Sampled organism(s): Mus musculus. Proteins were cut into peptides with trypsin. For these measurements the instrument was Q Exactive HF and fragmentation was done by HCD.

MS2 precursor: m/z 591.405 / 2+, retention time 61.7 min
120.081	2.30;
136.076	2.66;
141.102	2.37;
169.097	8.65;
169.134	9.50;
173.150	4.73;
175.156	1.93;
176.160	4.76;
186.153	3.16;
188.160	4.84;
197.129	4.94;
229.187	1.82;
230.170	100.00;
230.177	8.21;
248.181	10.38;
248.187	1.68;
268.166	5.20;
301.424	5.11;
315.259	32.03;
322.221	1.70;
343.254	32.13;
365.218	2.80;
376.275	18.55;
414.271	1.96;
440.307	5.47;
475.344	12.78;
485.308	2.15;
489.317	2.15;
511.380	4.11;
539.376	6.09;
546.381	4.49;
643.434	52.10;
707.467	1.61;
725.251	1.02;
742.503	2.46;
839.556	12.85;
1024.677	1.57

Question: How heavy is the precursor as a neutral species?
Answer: Using (m/z − 1.00728) × 2, the mass is 1180.795 Da.

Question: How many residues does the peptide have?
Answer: Number of residues: 7.

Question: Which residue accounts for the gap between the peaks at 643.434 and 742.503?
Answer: Spacing 99.069 -> valine (V), residue mass 99.068.

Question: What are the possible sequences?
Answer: {"(tmt)-LPVPAVK(tmt)": "very high, 99%"}

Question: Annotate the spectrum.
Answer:
ion	m/z
y1+	376.275
y2+	475.344
y3+	546.381
y4+	643.434
y4++	322.221
y5+	742.503
y6+	839.556
b1+	343.254
b2+	440.307
b3+	539.376
b5+	707.467
a1+	315.259
a3+	511.380
internal-PA-CO	141.102
internal-PA	169.097
internal-PV-CO	169.134
internal-PV	197.129
internal-VPA	268.166
internal-PVPA	365.218
cleaved tag	230.170